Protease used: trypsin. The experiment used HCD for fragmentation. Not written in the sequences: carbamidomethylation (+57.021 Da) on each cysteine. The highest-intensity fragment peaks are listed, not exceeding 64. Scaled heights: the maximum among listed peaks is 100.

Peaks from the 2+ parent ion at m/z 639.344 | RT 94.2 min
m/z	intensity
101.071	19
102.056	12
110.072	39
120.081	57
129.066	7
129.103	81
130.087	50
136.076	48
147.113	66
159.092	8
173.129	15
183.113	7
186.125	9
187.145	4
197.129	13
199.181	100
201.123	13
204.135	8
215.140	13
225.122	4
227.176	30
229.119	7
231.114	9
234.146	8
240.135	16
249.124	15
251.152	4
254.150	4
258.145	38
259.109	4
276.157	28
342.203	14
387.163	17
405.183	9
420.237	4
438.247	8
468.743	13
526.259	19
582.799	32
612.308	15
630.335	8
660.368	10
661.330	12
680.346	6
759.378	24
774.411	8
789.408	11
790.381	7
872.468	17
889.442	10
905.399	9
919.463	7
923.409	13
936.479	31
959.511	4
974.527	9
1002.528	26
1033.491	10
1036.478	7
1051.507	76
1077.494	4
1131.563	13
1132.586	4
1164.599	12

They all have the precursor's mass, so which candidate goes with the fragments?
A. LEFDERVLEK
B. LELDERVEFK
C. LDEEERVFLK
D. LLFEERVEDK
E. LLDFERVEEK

The answer is E, LLDFERVEEK. The matched b and y ions number 8 for A, 4 for B, 5 for C, 7 for D and 15 for E.

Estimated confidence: 99%
What each peak is: {"199.181": "a2", "129.103": "y1-H2O", "1051.507": "y8", "147.113": "y1", "120.081": "Imm-F", "130.087": "y1-NH3", "258.145": "y2-H2O", "582.799": "y9²⁺", "936.479": "y7", "227.176": "b2", "276.157": "y2", "1002.528": "b8", "526.259": "y8²⁺", "342.203": "b3", "201.123": "int(LD-CO)", "468.743": "y7²⁺", "1131.563": "b9", "1164.599": "y9", "102.056": "Imm-E", "789.408": "y6", "1033.491": "y8-H2O", "660.368": "y5", "974.527": "a8", "630.335": "p-H2O²⁺", "774.411": "b6", "229.119": "int(LD)"}